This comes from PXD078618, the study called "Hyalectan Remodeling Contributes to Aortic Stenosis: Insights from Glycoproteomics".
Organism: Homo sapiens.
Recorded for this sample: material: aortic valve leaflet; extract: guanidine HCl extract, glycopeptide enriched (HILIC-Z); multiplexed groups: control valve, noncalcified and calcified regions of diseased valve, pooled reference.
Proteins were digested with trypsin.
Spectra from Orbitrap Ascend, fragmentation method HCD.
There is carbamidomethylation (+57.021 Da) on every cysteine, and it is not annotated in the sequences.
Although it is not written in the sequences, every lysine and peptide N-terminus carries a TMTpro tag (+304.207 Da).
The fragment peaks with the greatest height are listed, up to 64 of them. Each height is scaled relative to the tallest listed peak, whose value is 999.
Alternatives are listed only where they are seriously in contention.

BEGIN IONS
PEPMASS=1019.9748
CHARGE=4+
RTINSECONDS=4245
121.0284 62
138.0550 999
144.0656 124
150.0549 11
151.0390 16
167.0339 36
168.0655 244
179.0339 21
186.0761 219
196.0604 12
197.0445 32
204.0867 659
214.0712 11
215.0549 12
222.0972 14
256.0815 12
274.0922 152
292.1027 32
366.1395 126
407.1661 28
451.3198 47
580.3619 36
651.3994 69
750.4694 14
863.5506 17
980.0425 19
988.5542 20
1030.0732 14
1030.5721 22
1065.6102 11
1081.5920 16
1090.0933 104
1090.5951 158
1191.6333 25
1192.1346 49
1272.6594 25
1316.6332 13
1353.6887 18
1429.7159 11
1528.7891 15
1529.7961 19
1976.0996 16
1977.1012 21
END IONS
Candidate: NMTLFSDLVAEK, glycosylated (about 2101 Da of glycan, composition uncertain), 90%
Neutral mass: 4075.870 Da
Peak labels:
138.0550  HexNAc fragment oxonium
144.0656  HexNAc fragment oxonium
168.0655  HexNAc-2H2O oxonium
186.0761  HexNAc-H2O oxonium
204.0867  HexNAc oxonium
274.0922  NeuAc-H2O oxonium
292.1027  NeuAc oxonium
366.1395  HexHexNAc oxonium
451.3198  y1
580.3619  y2
651.3994  y3
750.4694  y4
863.5506  y5
988.5542  Y0(2+)
1065.6102  y7
1090.0933  Y1(2+)
1090.5951  Y1(2+)+i
1191.6333  Y2(2+)
1192.1346  Y2(2+)+i
1272.6594  Y3(2+)
1353.6887  Y4(2+)
1976.0996  Y0
1977.1012  Y0+i